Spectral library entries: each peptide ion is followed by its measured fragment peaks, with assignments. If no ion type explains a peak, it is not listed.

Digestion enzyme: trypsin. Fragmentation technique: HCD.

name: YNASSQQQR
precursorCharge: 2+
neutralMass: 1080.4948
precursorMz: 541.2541
moz: [158.092,175.119,261.086,278.113,349.151,431.236,532.249,532.745,559.293,646.326,733.358,804.396,918.437]
rel: [13,31,28,89,26,20,19,44,22,47,71,100,38]
ion: ["y1-NH3","y1","b2-NH3","b2","b3","y3","p-H2O^2","p-NH3^2","y4","y5","y6","y7","y8"]
Assignment confidence: 99%

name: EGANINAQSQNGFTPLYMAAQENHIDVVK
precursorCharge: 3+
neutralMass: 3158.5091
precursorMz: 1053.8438
moz: [187.071,246.181,258.108,354.140,372.150,374.207,457.239,460.274,467.224,485.232,573.363,652.303,670.315,710.417,781.345,798.371,824.462,864.442,914.960,915.463,953.498,1017.011,1048.169,1081.559,1138.063,1152.597,1181.571,1223.634,1245.609,1281.121,1338.147,1354.671,1517.737,1518.741,1727.870,1828.924]
rel: [25,20,21,66,62,30,30,33,72,30,26,48,24,24,25,45,31,41,30,37,25,28,100,27,22,50,55,53,51,32,69,44,30,35,95,31]
ion: ["b2","y2","b3","b4-H2O","b4","internal PLY","a5","y4","b5-H2O","b5","y5","b7-H2O","b7","y6","b8-NH3","b8","y7","y15^2","y16^2","y16^2 isotope","y8","y18^2","p-NH3^3","y9","y20^2","y10","y21^2","y11","y22^2","y23^2","y24^2","y12","y13","y13 isotope","y15","y16"]
Assignment confidence: 99%

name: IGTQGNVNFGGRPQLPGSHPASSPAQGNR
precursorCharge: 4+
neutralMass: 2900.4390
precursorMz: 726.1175
moz: [158.092,169.097,171.112,172.071,175.119,186.087,212.102,226.118,230.113,256.129,269.124,272.159,287.134,346.183,382.207,483.741,492.745,552.271,625.306,642.329,657.664,681.830,682.329,683.591,706.689,721.612,721.862,722.113,729.360,744.702,777.724,815.740,816.396,834.746,871.760,877.432,887.431,911.118,930.123,984.483,1362.655]
rel: [9,15,30,10,7,7,7,10,16,6,8,10,6,6,6,7,37,6,9,35,10,9,12,7,16,37,75,47,14,31,13,16,48,51,13,19,22,7,22,100,9]
ion: ["y1-NH3","internal PA","b2","internal GN","y1","internal QG","internal TQ-H2O","internal PQ","internal TQ","internal PAS","internal GTQ-H2O","b3","internal GTQ","y3","b4-H2O","y10-H2O^2","y10^2","y11-H2O^2","y6-NH3","y6","y20^3","y14^2","y14^2 isotope","y27^4","y21^3","p-H2O^4","p-NH3^4","p-NH3^4 isotope","y7","y22^3","y23^3","y24^3","y8","y25^3","b27^3","y26^3","y9","y27^3","y28^3","y10","y14"]
Assignment confidence: 99%

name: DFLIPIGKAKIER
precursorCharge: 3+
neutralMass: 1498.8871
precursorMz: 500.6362
moz: [175.119,183.149,186.123,211.144,235.108,263.102,376.186,396.262,401.251,417.245,457.792,489.271,506.319,545.339,562.860,616.376,619.402,756.429,801.493,914.579,1011.635]
rel: [10,24,5,6,72,34,17,3,7,3,7,4,100,7,29,14,31,2,29,11,13]
ion: ["y1","internal IP-CO","internal GK","internal IP","a2","b2","b3","internal PIGK","y7^2","y3","y8^2","b4","y9^2","y4","y10^2","y5","y11^2","b7","y7","y8","y9"]
Assignment confidence: 99%

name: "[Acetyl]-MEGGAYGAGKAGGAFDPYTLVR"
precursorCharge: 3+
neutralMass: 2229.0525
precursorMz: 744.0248
moz: [174.058,175.119,186.087,186.124,226.083,244.093,257.161,274.186,303.101,315.130,360.121,374.721,417.143,488.180,488.317,505.767,575.252,651.384,708.267,726.387,726.886,738.021,748.433,790.414,863.464,871.943,935.971,964.486,964.989,1010.530,1195.604,1266.637]
rel: [20,14,10,20,11,14,7,9,10,9,22,15,45,37,9,7,9,8,9,8,11,10,100,50,11,38,8,10,14,12,21,18]
ion: ["b1","y1","internal GGA","internal GK","internal EGG-H2O","internal EGG","y2-NH3","y2","b2","internal EGGA","b3","y6^2","b4","b5","y4","y8^2","b13^2","y5","b7","y14^2","y14^2 isotope","p-H2O^3","y6","y16^2","y7","y17^2","y19^2","y20^2","y20^2 isotope","y8","y11","y12"]
Assignment confidence: 99%